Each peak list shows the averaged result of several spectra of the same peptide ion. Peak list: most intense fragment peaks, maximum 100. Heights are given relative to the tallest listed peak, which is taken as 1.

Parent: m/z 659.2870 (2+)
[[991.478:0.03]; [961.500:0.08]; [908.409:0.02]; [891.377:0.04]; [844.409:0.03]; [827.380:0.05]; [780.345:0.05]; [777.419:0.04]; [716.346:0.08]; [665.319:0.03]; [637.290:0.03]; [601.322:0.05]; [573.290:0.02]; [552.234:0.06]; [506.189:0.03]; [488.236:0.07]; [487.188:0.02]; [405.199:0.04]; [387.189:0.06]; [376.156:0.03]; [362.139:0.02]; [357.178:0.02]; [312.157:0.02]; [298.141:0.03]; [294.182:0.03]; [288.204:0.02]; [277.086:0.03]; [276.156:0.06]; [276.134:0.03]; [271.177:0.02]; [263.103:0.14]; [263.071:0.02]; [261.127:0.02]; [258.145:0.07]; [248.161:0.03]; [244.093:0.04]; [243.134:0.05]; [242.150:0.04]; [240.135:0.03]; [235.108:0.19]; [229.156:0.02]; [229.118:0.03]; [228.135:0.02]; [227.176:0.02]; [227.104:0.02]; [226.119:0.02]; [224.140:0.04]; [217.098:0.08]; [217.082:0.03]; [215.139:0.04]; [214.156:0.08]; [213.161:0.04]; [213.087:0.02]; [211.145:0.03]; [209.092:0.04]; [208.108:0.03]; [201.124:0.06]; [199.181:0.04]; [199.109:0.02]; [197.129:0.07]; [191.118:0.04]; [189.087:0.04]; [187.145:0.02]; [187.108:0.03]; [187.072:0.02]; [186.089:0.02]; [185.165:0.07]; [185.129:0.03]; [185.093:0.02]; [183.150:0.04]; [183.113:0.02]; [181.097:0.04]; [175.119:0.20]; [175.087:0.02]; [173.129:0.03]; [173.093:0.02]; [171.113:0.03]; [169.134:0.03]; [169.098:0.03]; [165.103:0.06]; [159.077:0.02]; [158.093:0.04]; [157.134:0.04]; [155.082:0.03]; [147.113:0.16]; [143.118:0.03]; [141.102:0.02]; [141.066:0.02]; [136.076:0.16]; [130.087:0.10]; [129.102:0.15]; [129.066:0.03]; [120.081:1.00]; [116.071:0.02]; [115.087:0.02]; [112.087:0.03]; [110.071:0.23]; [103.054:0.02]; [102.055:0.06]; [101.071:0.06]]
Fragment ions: 147.113 = y1 | 276.156 = y2 | 405.199 = y3 | 552.234 = y4 | 665.319 = y5 | 780.345 = y6 | 908.409 = y7 | 263.103 = b2 | 129.102 = y1-H2O | 130.087 = y1-NH3 | 258.145 = y2-H2O | 387.189 = y3-H2O | 488.236 = y4-CH4SO | 601.322 = y5-CH4SO | 716.346 = y6-CH4SO | 844.409 = y7-CH4SO | 891.377 = y7-NH3 | 991.478 = y8-CH4SO | 235.108 = a2 | 357.178 = int(QDL) | 376.156 = int(DLM(ox)) | 506.189 = int(DFQD) | 101.071 = immonium Q | 102.055 = immonium E | 120.081 = immonium F
Peptide candidates: {"FDFQDLM(ox)EEK": "99%"}
Mods: oxidation on M7 | Monoisotopic mass: 1316.5595 Da | Share of listed intensity explained: 47% | Protein: Probable ATP-dependent transporter SufC (sufC, P77499) | Position in protein: 118-127 | Residues whose order the peaks leave open: F1-D2

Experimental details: Organism(s): Escherichia coli. Peptide fragmentation: HCD.